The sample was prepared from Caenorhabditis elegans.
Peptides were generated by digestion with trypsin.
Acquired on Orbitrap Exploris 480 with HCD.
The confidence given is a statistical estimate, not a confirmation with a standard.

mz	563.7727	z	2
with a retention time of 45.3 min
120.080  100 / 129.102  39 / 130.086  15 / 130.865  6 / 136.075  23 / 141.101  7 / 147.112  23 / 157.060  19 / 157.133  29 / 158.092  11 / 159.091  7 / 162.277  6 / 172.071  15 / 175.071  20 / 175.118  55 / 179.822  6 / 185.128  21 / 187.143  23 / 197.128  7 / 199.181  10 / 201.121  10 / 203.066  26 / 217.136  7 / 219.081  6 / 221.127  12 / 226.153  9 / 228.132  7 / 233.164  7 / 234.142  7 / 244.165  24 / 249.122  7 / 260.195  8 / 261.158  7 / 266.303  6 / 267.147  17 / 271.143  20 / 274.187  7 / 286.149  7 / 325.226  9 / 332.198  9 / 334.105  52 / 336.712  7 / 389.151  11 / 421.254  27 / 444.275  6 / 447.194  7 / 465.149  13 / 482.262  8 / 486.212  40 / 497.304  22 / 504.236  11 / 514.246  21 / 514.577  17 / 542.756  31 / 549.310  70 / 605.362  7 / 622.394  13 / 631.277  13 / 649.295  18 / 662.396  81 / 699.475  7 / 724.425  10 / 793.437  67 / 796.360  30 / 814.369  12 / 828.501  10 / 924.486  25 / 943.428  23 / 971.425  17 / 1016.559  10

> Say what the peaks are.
{"imm(F)": 120.080, "y5": 662.396, "y4": 549.310, "y6": 793.437, "y1": 175.118, "b3": 334.105, "y3": 421.254, "b2": 203.066, "a2": 175.071, "b4": 465.149, "y1-NH3": 158.092, "y2": 274.187}

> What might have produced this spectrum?
SDMMIQFVR
P(correct): 0.99